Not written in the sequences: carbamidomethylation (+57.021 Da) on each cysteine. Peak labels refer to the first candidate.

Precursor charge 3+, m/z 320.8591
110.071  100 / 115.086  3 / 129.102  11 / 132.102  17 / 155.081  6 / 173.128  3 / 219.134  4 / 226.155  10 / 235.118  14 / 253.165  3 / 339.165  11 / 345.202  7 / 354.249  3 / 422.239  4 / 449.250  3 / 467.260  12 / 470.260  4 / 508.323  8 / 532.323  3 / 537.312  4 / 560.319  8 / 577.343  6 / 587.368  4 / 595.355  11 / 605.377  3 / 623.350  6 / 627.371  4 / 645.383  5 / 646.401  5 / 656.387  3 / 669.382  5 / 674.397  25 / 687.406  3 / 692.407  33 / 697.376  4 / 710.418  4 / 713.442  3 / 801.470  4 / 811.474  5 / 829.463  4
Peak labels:
- y1 +L, 132.102
- y2 +S, 219.134
- y5 +PGP, 470.260
- b2 +HP, 235.118
- b6, 645.383
- b8 +PS, 829.463
- b3-H2O, 345.202
- b6-H2O, 627.371
- a8, 801.470
- internal PG, 155.081
- internal PK, 226.155
- internal PGPS, 339.165
- internal PKK, 354.249
- internal PKKPG, 508.323
- internal PKKPGP, 605.377
- immonium H, 110.071
Sequences that fit:
1. HPKKPGPSL - almost certain, 99%
Mods: none | Theoretical neutral mass: 959.5553 Da | Error: +0.2 ppm | Intensity explained: 54% | Bonds covered: 5 of 8 | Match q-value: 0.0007 | Protein match: Synergin gamma (SYNRG, Q9UMZ2) | Position in protein: 192-200 | Order not fixed by the main ion series: H1-P2, P5-G6

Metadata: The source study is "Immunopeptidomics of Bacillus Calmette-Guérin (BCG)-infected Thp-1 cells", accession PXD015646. The study looks for mycobacterial peptides presented by HLA molecules on THP-1 macrophages infected with BCG, to find new tuberculosis vaccine antigens. HLA class I (W6/32) peptides were eluted from infected cells under several conditions (live or heat-killed BCG, with or without IFN-gamma plus anti-IL10, harvested at 1 or 7 days). Each sample was split into two HPLC fraction pools. Sample details: organism: Homo sapiens infected with Mycobacterium bovis BCG; strain: THP-1; material: macrophage-like cells (PMA-differentiated); treatment: infection with BCG-GFP; extract: HLA class I-bound peptides (W6/32 immunoprecipitation); fraction: pooled odd HPLC fractions. Digestion enzyme: none used. Instrument of acquisition: Orbitrap Fusion Lumos.